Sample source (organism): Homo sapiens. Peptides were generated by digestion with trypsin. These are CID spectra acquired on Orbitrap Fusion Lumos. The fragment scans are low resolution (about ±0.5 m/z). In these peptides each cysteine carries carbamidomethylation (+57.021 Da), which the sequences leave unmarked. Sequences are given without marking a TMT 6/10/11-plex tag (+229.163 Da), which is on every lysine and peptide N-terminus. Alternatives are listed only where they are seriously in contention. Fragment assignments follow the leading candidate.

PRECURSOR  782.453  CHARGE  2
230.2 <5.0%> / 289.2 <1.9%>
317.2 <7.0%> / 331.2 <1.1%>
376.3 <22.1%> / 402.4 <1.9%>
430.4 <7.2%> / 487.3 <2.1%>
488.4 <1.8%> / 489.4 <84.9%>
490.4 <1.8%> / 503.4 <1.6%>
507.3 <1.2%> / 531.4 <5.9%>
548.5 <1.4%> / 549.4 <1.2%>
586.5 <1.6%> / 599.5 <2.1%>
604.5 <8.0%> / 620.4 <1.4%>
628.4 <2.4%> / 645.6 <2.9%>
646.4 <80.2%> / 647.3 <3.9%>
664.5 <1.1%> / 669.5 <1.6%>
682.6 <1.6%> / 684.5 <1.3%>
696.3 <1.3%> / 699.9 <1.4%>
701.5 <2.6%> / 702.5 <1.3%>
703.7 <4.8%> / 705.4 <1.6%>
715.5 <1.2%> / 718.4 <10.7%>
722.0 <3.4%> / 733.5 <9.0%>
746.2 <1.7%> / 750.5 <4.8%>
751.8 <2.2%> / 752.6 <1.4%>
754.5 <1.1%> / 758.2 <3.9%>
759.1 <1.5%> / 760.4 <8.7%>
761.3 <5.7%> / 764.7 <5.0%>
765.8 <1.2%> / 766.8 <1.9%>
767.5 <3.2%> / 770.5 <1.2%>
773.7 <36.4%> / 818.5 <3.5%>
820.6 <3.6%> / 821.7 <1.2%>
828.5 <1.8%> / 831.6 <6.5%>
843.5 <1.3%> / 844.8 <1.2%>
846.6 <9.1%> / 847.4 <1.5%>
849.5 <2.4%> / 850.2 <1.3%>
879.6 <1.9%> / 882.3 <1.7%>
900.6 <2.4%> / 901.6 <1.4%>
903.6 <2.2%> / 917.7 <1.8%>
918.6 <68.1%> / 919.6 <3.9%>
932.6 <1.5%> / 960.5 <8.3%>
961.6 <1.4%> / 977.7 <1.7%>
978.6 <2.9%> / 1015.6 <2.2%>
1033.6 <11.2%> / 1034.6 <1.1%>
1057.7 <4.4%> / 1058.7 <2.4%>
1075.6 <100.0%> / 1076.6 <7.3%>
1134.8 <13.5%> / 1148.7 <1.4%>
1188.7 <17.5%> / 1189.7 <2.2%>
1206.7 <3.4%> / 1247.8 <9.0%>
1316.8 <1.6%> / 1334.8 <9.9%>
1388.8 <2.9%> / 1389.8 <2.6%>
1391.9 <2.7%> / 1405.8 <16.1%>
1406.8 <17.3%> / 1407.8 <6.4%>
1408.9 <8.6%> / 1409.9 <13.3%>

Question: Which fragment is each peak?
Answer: {"y1": 376.3, "y2": 489.4, "y3": 604.5, "y4": 718.4, "y5": 831.6, "y6": 918.6, "y7": 1033.6, "y8": 1134.8, "y9": 1247.8, "b1": 317.2, "b2": 430.4, "b3": 531.4, "b4": 646.4, "b5": 733.5, "b6": 846.6, "b7": 960.5, "b8": 1075.6, "b9": 1188.7, "y4-NH3": 701.5, "y6-H2O": 900.6, "y7-H2O": 1015.6, "b4-H2O": 628.4, "b8-H2O": 1057.7, "a6": 818.5, "parent-H2O++": 773.7, "y2 M+1": 490.4, "b4 M+1": 647.3, "y4-NH3 M+1": 702.5, "b6 M+1": 847.4, "y6 M+1": 919.6, "b7 M+1": 961.6, "y7 M+1": 1034.6, "b8 M+1": 1076.6, "b9 M+1": 1189.7}

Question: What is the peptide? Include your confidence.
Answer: SLTDSLNDIK
Certainty: 99%